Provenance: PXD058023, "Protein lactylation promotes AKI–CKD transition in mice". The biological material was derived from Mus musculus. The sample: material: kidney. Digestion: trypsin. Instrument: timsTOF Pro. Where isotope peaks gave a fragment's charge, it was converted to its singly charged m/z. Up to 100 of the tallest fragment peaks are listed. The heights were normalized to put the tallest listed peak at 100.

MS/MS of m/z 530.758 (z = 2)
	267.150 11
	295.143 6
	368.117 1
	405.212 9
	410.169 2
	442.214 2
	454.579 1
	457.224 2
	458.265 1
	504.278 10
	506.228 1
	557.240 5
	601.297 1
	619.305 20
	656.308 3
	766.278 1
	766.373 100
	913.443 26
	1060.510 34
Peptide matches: {"FFFDVGSNK": 0.99}
Chemical formula: C51H69N11O14; Share of listed intensity explained: 98%; Backbone bonds with an ion: 5 of 8; Source protein: Transcriptional activator protein Pur-alpha (Pura, P42669); Position in protein: 230-238; Observed mass: 1059.501 Da
Peak annotations: 267.150 [a2+], 295.143 [b2+], 405.212 [y4+], 410.169 [internal FFD], 442.214 [b3+], 457.224 [y8++], 504.278 [y5+], 557.240 [b4+], 601.297 [y6-H2O+], 619.305 [y6+], 656.308 [b5+], 766.373 [y7+], 913.443 [y8+], 1060.510 [precursor+]